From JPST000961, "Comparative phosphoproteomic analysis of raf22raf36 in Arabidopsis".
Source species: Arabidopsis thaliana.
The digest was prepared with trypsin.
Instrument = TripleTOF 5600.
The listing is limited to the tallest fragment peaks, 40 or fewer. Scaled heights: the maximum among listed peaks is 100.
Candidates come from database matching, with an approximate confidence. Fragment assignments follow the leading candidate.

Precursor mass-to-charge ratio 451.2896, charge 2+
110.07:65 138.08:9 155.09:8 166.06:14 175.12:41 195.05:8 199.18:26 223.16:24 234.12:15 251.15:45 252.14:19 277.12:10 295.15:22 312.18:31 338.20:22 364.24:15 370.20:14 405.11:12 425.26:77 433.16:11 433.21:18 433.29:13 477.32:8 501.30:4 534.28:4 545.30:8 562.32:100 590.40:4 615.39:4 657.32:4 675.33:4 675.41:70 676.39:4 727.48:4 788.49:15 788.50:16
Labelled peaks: y1 (175.12), y2 (312.18), y3 (425.26), y4 (562.32), y5 (675.41), y5^2 (338.20), y6 (788.49), b4 (477.32), b5 (590.40), b6 (727.48), b6^2 (364.24), y2-17 (295.15), y4-17 (545.30), a2 (199.18), int LH (251.15), int LHIH (501.30), Imm-H (110.07)
Putative IDs:
- LLLHIHR (0.99)
Formula: C42H72N14O8
Theoretical neutral mass: 900.5658 Da
Backbone bonds with an ion: 6 of 6